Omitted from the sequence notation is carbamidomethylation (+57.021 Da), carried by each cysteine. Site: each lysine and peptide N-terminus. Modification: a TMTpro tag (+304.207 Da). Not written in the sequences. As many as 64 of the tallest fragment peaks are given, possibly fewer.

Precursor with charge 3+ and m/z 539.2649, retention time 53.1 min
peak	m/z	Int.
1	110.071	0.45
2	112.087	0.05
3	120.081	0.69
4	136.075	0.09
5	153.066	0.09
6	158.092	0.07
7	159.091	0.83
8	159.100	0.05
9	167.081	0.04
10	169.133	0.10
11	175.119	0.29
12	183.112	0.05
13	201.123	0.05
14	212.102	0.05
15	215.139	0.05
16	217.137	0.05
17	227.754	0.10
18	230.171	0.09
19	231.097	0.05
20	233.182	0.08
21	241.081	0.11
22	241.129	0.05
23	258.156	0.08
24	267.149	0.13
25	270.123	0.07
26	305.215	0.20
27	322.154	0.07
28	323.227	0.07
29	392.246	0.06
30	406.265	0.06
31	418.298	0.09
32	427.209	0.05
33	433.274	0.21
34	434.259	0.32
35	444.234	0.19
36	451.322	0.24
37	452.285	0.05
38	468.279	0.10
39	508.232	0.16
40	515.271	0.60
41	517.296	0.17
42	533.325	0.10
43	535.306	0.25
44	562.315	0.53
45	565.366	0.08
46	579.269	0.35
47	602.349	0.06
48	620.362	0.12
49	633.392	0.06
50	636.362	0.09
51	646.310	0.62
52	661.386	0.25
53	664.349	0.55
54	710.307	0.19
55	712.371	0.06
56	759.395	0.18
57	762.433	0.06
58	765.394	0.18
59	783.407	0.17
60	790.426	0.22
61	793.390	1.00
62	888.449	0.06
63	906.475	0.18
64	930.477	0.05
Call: ETEELMAWM[Oxidation]R - 0.99
Mods: oxidation on M9
Formula: C63[13C]7H111N15[15N]2O22S2
Monoisotopic mass: 1614.7707 Da
Explained intensity: 58%
Backbone bonds with an ion: 9 of 9
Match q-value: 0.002
Protein: Heat shock protein 75 kDa, mitochondrial (TRAP1, Q12931)
Taxon: Homo sapiens
Neutral mass: 1614.773 Da
Labelled peaks: 112.087 immonium R-NH3 | 153.066 y2-NH3^2 | 158.092 y1-NH3 | 159.091 immonium W | 175.119 y1 | 231.097 internal-TE | 258.156 y2-CH4SO | 305.215 tag ion | 322.154 y2 | 406.265 a1 | 434.259 b1 | 444.234 y3-CH4SO | 508.232 y3 | 515.271 y4-CH4SO | 517.296 b2-H2O | 535.306 b2 | 579.269 y4 | 636.362 a3 | 646.310 y5-CH4SO | 664.349 b3 | 710.307 y5 | 759.395 y6-CH4SO | 765.394 a4 | 793.390 b4 | 906.475 b5

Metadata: Organism of origin: Homo sapiens. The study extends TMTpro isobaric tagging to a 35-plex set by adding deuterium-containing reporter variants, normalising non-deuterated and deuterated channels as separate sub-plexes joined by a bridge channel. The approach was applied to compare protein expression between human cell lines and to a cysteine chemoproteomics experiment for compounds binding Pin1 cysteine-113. Recorded for this sample: material: cells. Proteolysis: trypsin. Ions fragmented via HCD.